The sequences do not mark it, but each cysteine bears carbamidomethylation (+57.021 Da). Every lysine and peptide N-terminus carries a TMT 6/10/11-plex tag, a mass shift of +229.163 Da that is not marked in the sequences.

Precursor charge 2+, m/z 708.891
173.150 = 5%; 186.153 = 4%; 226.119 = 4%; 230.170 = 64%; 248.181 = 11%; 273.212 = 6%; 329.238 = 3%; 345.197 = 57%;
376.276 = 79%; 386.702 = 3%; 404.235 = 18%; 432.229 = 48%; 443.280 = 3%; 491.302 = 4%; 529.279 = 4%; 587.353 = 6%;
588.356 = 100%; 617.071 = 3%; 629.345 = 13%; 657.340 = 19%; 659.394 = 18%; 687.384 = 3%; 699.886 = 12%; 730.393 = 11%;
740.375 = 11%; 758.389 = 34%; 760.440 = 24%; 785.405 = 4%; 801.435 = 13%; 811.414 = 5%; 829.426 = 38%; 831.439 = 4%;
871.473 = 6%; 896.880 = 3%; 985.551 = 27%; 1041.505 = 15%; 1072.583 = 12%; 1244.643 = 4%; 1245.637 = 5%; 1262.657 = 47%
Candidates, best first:
* DSPQTAPDK | very strong
Modifications: only the fixed ones; Formula: C55[13C]8H103N13[15N]2O21; Calculated mass: 1415.7662 Da; Intensity explained: 85%; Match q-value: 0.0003; Taxon: Homo sapiens; Precursor neutral mass: 1415.767 Da
Explained peaks: 226.119: int(PQ) | 230.170: cleaved tag | 345.197: b1 | 376.276: y1 | 404.235: a2 | 432.229: b2 | 491.302: y2 | 529.279: b3 | 588.356: y3 | 629.345: a4 | 657.340: b4 | 659.394: y4 | 699.886: precursor-H2O^2+ | 730.393: a5 | 740.375: b5-H2O | 758.389: b5 | 760.440: y5 | 801.435: a6 | 811.414: b6-H2O | 829.426: b6 | 871.473: y6-NH3 | 985.551: y7 | 1041.505: b8 | 1072.583: y8

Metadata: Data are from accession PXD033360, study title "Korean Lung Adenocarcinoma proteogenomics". This one is from Homo sapiens. Conditions of this sample: material: lung tissue; clinical group: never-smoker lung adenocarcinoma without EGFR or ALK alteration; extract: tryptic peptides, high-pH reversed-phase fraction, global proteome; fraction: 12. Proteolysis was carried out with trypsin. Run on Q Exactive, fragmented with HCD.